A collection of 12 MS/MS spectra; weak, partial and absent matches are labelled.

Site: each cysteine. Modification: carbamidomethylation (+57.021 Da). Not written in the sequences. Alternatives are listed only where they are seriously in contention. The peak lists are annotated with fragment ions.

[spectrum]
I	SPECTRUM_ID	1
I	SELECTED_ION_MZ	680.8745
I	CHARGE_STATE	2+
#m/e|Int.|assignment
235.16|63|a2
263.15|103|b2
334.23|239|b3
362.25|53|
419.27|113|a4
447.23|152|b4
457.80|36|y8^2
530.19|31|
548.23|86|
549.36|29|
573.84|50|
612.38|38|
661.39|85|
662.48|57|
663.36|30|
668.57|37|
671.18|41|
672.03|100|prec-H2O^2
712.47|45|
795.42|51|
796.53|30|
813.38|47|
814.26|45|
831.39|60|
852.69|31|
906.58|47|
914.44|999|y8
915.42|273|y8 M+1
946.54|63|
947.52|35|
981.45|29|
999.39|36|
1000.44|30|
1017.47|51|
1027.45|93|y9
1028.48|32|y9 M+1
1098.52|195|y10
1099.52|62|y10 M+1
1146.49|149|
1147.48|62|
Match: VYALPEDIVDVK [strong]
Modified residues: none; Calculated monoisotopic mass: 1359.7286 Da; Error: +4.3 ppm; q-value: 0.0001

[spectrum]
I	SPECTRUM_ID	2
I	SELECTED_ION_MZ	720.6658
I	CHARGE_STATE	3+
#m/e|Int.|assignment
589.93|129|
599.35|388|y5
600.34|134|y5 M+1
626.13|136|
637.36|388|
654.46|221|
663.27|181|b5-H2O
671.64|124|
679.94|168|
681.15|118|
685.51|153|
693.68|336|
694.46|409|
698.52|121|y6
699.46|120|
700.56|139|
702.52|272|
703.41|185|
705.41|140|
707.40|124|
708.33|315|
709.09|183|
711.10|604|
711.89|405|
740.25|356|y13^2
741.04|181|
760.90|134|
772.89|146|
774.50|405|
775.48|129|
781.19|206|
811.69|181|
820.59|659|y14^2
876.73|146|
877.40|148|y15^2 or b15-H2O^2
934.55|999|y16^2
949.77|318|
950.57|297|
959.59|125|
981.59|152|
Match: YEDICPSTHNMNVPLVDR [strong]
Modified residues: only the fixed ones; Calculated monoisotopic mass: 2158.9776 Da; Error: -0.9 ppm; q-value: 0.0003

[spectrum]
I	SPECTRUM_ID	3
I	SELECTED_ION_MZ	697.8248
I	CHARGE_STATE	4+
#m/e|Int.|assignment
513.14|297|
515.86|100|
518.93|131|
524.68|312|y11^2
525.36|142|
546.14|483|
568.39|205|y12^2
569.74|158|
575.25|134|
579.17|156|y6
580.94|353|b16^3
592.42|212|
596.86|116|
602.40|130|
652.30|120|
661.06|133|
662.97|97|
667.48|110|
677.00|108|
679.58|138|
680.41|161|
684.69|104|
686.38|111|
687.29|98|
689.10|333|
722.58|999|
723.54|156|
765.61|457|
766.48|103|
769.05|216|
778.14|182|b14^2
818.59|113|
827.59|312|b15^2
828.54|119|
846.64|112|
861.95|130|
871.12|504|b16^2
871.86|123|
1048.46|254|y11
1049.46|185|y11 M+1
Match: TNHIGHSGYLNCVTVSPDGSLCASGGK [weak]

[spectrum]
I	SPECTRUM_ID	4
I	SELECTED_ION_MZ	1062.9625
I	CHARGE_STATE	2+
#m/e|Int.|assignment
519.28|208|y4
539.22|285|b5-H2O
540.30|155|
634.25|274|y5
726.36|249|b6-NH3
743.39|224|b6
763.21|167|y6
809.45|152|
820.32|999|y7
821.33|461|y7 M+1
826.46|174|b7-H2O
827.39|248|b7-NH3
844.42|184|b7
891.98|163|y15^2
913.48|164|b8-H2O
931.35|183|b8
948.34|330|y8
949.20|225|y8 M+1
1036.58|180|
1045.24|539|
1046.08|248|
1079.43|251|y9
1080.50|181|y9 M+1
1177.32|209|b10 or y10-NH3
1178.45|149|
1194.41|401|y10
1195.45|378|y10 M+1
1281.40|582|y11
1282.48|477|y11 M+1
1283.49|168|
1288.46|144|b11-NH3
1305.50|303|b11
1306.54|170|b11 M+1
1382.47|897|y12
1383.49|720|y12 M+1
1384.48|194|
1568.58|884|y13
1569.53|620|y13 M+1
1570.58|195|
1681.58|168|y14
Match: DNLTLWTSDMQGEDSEQR [very strong]
Modified residues: none; Calculated monoisotopic mass: 2123.9066 Da; Error: +1.8 ppm; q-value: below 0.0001

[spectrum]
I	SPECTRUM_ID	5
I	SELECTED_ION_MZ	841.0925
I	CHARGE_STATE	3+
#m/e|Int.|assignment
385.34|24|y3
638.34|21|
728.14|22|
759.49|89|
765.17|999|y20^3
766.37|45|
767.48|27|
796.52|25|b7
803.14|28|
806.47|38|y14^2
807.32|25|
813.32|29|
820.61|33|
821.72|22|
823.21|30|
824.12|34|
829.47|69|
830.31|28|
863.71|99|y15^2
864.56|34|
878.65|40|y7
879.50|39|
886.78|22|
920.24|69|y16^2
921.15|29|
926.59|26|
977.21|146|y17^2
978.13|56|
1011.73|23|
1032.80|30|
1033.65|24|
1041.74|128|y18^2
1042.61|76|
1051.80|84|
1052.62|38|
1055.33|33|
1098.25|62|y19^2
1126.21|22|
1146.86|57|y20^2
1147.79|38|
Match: DNPLENLNTAFDVAEKHLDIPR [very strong]
Modified residues: none; Calculated monoisotopic mass: 2520.2609 Da; Error: -2.1 ppm; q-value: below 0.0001

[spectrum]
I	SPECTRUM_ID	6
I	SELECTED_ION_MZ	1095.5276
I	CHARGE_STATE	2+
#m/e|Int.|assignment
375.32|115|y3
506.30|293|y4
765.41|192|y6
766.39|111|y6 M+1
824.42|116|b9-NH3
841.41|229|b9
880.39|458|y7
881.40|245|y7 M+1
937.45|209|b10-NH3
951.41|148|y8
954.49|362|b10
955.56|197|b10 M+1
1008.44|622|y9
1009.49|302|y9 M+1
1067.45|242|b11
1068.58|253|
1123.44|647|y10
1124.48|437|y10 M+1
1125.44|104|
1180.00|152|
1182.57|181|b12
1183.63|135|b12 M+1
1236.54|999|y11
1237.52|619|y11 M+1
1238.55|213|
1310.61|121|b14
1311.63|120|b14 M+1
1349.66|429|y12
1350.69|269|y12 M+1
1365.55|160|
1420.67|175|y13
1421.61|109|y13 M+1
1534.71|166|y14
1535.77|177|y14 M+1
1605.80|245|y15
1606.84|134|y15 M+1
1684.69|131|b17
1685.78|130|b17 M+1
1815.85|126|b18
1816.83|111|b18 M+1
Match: AEVADVANAILDGADCVMLSR [very strong]
Modified residues: only the fixed ones; Calculated monoisotopic mass: 2189.0457 Da; Error: -2.3 ppm; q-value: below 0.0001

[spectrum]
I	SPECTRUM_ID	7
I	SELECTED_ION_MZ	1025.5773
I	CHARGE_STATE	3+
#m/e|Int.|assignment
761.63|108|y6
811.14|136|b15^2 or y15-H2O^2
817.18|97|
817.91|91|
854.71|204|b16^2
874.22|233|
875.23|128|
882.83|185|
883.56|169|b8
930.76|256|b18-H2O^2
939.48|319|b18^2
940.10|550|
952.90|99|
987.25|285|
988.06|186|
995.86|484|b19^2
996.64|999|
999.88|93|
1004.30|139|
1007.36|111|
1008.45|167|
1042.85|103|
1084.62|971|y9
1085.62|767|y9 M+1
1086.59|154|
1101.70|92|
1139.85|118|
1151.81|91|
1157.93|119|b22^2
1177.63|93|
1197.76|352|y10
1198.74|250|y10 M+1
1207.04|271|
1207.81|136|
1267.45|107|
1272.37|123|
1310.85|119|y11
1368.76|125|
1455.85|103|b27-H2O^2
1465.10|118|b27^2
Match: LLSSDRNPPIDDLIASGILPILVECLLK [strong]
Modified residues: only the fixed ones; Calculated monoisotopic mass: 3073.7097 Da; Error: +0.1 ppm; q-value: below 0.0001

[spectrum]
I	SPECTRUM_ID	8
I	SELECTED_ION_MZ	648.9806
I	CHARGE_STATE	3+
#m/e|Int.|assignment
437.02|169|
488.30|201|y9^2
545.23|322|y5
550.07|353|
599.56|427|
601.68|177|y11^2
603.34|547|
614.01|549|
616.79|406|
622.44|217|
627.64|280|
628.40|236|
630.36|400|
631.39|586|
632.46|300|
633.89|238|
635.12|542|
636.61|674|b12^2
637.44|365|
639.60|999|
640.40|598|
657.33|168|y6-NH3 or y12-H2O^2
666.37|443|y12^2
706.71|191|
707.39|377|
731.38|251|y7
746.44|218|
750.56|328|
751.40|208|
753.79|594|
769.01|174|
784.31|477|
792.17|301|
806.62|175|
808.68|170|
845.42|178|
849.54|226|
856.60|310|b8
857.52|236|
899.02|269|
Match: VDATQVEINPFGETPDGR [strong]
Modified residues: none; Calculated monoisotopic mass: 1943.9225 Da; Error: -1.3 ppm; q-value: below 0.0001

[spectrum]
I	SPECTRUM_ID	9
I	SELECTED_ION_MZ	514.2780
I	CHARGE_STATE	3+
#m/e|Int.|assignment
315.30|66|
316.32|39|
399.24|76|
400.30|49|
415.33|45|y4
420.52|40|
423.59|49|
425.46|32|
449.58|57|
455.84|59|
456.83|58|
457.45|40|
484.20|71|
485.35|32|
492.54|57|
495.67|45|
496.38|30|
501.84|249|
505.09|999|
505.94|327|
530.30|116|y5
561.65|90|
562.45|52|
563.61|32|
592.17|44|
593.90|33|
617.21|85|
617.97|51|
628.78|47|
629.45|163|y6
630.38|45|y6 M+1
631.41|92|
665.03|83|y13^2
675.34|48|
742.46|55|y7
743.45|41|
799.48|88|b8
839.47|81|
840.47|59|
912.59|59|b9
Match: LVSIGAEEIVDGNPK [strong]
Modified residues: none; Calculated monoisotopic mass: 1539.8144 Da; Error: -1.5 ppm; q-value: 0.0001

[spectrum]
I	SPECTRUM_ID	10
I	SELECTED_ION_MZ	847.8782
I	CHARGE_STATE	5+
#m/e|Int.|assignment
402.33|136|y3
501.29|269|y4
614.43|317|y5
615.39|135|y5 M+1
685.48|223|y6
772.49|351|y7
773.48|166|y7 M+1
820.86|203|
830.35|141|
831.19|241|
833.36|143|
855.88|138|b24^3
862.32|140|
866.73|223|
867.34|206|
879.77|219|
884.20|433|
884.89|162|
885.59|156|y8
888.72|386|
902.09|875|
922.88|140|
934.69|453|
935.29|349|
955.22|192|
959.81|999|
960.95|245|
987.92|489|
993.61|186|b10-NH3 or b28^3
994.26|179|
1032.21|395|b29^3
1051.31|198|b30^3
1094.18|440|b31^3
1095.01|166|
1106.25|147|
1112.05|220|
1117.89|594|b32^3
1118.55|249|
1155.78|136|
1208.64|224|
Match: ISSIQSIIPALEIANQAHKPLLIIAEDVDGEALSALVLNR [strong]
Modified residues: none; Calculated monoisotopic mass: 4234.3577 Da; Error: -0.7 ppm; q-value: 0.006

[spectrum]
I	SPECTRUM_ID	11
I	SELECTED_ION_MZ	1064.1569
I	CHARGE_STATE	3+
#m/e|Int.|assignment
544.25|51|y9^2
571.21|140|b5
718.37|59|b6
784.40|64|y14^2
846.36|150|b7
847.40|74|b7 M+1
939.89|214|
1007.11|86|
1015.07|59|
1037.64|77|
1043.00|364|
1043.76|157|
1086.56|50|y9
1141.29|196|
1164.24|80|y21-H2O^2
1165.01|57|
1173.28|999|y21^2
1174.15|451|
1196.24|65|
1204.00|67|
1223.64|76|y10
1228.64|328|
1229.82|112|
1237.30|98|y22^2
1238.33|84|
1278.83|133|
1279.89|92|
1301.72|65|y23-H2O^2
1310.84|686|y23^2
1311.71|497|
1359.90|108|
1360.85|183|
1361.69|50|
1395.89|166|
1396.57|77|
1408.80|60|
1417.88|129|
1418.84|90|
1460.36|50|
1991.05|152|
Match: CPEALFQPSFLGM(ox)ESSGIHETTYNSIMK [strong]
Modified residues: oxidation on M13; Calculated monoisotopic mass: 3189.4457 Da; Error: +1.0 ppm; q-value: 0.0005

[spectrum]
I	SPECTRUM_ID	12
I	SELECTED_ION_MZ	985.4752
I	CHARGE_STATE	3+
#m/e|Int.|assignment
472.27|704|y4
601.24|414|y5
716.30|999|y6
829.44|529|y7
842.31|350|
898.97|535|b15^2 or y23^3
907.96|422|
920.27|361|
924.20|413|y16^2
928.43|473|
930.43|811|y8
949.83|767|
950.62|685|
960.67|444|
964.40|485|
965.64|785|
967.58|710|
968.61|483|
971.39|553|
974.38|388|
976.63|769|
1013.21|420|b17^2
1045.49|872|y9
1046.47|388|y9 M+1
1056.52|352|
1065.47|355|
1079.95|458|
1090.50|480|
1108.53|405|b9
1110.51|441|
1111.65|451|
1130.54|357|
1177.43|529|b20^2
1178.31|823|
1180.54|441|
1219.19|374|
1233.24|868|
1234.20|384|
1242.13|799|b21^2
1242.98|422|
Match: YPNKYESIIATLCENLDTLDEPEAR [strong]
Modified residues: only the fixed ones; Calculated monoisotopic mass: 2953.4015 Da; Error: +0.8 ppm; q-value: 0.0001

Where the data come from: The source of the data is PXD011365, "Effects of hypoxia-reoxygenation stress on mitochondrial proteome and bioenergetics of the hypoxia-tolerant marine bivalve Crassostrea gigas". Species: Magallana gigas. The peptides result from digestion with trypsin. MS2 resolution: low (0.5 m/z tolerance).